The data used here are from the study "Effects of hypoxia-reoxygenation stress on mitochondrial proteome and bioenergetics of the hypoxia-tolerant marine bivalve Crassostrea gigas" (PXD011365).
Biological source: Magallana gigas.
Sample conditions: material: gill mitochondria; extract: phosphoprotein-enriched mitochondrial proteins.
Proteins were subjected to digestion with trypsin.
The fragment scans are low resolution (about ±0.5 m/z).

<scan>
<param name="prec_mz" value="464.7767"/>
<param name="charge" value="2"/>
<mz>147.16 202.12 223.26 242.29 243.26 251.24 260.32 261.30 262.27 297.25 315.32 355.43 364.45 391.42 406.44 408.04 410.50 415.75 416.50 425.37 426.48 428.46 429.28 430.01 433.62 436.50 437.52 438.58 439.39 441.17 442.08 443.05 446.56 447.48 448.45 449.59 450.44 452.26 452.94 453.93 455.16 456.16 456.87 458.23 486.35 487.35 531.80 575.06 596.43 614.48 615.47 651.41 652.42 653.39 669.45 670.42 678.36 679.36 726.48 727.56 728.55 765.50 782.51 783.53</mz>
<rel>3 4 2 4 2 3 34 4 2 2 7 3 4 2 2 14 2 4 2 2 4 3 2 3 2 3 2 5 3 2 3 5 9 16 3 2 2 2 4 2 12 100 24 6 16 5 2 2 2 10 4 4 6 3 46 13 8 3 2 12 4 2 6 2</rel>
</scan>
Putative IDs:
1) NSLKPELK	0.99
PTMs: none
Elemental formula: C41H73N11O13
Calculated mass: 927.5389 Da
Precursor error: -0.1 ppm
Share of listed intensity explained: 65%
Bond coverage: 6 of 7
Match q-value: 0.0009
Measured neutral mass: 927.539 Da
Residues the ladder does not order: P5-E6
Identified fragments:
147.16 y1
202.12 b2
242.29 y2-18
260.32 y2
297.25 b3-18
315.32 b3
408.04 y7^2+
425.37 b4-18
456.16 precursor-18^2+
486.35 y4
487.35 y4 iso1
596.43 y5-18
614.48 y5
615.47 y5 iso1
651.41 b6-18
652.42 b6-17
653.39 b6-17 iso1
669.45 b6
670.42 b6 iso1
727.56 y6
728.55 y6 iso1
765.50 b7-17
782.51 b7
783.53 b7 iso1